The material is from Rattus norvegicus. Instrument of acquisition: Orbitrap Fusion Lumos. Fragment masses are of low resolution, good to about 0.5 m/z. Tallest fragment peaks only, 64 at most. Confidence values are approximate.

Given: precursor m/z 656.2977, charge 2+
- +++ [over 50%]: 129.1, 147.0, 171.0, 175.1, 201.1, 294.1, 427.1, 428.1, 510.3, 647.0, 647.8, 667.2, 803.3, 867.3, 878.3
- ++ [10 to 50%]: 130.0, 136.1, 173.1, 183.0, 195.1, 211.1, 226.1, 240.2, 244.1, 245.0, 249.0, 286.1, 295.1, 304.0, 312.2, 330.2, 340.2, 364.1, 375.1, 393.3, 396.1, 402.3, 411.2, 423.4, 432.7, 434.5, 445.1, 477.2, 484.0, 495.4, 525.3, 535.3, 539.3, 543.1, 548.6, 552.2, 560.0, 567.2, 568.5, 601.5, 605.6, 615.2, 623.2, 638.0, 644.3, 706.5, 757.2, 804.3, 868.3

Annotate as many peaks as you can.
147.0 y1 +K, 294.1 y2 +F, 510.3 y4 +SE, 623.2 y5 +L, 867.3 y7 +PM[Oxidation], 330.2 b3 +QSN, 445.1 b4 +D, 427.1 b4-H2O, 868.3 y7 iso1

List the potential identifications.
- QSNDPM[Oxidation]LSEFK 99%

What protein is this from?
Rho guanine nucleotide exchange factor 1 (Arhgef1, Q9Z1I6), residues 627 to 637.

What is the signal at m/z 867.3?
m/z 867.3 represents y7, namely the last 7 residues (PMLSEFK), charge 1+.

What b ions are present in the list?
b3 and b4.